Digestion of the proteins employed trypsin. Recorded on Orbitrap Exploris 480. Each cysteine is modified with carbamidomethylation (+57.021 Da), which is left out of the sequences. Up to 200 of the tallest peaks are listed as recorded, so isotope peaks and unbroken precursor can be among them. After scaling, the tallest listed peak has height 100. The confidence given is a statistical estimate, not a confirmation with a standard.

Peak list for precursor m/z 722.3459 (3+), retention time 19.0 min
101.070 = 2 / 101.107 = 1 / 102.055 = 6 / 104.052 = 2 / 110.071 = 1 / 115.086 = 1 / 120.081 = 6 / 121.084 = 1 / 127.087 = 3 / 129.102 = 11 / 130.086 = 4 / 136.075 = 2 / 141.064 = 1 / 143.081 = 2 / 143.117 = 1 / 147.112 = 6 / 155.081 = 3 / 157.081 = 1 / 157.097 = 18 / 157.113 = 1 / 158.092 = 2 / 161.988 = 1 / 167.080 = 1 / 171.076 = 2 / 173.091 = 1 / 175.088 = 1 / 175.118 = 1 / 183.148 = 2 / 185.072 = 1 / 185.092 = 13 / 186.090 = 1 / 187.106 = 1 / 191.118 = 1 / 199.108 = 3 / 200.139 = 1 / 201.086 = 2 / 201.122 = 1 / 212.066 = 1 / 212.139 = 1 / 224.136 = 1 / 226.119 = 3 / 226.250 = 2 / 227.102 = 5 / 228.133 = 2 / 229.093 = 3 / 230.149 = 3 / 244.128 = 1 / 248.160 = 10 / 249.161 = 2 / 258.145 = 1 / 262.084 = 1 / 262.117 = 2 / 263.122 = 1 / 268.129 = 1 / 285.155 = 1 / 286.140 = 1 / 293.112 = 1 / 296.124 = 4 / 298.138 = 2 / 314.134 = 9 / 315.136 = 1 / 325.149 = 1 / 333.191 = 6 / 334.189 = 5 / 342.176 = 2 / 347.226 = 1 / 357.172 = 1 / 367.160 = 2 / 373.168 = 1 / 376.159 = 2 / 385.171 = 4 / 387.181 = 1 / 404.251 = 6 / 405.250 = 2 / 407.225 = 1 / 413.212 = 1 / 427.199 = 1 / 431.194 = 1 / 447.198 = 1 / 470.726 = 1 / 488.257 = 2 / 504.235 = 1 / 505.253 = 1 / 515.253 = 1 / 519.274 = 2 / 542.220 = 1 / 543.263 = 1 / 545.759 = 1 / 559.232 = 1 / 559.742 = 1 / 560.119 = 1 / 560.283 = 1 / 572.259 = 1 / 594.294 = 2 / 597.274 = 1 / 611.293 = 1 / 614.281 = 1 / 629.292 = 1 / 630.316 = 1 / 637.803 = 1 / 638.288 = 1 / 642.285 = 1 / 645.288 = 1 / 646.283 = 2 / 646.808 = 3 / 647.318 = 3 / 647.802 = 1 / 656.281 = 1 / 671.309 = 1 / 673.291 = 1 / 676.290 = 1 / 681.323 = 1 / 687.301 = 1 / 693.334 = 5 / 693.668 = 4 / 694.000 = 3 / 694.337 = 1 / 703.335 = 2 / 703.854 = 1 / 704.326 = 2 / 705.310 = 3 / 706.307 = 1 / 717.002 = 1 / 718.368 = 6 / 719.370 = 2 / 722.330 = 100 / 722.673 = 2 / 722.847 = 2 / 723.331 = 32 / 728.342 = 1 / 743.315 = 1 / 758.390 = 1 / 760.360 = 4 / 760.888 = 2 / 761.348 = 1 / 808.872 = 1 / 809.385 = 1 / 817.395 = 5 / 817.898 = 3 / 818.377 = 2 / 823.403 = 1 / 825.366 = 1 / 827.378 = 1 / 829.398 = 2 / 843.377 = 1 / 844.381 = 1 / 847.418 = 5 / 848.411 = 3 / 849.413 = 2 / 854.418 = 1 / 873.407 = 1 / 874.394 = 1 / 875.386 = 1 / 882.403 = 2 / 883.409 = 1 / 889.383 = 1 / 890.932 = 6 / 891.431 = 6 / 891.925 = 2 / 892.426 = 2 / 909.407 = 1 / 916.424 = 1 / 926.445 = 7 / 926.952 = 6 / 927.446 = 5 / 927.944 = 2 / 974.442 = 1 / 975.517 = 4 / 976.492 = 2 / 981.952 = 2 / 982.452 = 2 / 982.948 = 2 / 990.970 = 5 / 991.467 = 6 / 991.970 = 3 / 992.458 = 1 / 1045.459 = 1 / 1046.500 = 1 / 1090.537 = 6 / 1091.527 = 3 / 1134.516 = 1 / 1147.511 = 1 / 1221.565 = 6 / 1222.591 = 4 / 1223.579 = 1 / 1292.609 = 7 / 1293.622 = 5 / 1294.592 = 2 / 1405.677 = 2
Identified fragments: a2 157.097, b2 185.092, y1-H2O 129.102, y2 248.160, b3 314.134, y17++ 926.445, y12 1292.609, y10 1090.537, y4 404.251, imm F 120.081, y7 718.368, y17++ M+1 926.952, imm E 102.055, y11 1221.565, y16++ 890.932, y1 147.112, y16++ M+1 891.431, y18++ M+1 991.467, y8 847.418, y19+++ 693.334, y12 M+1 1293.622, y15++ 817.395, y17++ M+2 927.446, y18++ 990.970, internal PE 227.102, b4 385.171, y9 975.517, b3-H2O 296.124, y14++ 760.360, y19+++ M+1 693.668, y1-NH3 130.086, internal PE-CO 199.108, y15++ M+1 817.898, y18++ M+2 991.970, internal NN 229.093, y19+++ M+2 694.000, y12++ 646.808, y2-H2O 230.149, internal FNN 376.159, y16++ M+2 891.925, y18-H2O++ M+1 982.452, y18-H2O++ 981.952, y17++ M+3 927.944, internal PEA 298.138, y5 519.274, y16-NH3++ 882.403, y8-H2O 829.398, b6 646.283, internal FN 262.117, imm Q 101.070, y2 M+1 249.161, internal NNL 342.176, y13 1405.677, y16++ M+3 892.426, imm M 104.052, internal NL 228.133, y7 M+1 719.370, y9++ 488.257, internal EA 201.086, y18-H2O++ M+2 982.948, b4-H2O 367.160, internal PEAFNN 673.291, internal DK 244.128, y19+++ M+3 694.337, y11++ 611.293, internal EA-CO 173.091, y15-NH3++ 808.872, b3 M+1 315.136, b8 873.407, internal VT 201.122, internal LAMD 431.194, internal NNLA 413.212, internal AFNN 447.198, y6-NH3 630.316, y3 347.226, imm F M+1 121.084, b2-H2O 167.080, a3 286.140, y12-NH3++ 638.288, internal KE 258.145, imm K 101.107, internal DKE 373.168, y12-H2O++ 637.803, internal NL-CO 200.139, internal FN M+1 263.122
Candidate sequences:
* SPEAFNNLAMDKEAQDGVTK - 0.99
Modifications: none | Intensity explained: 51% | Bonds covered: 18 of 19 | Observed mass: 2164.016 Da | Residues whose order the peaks leave open: A14-Q15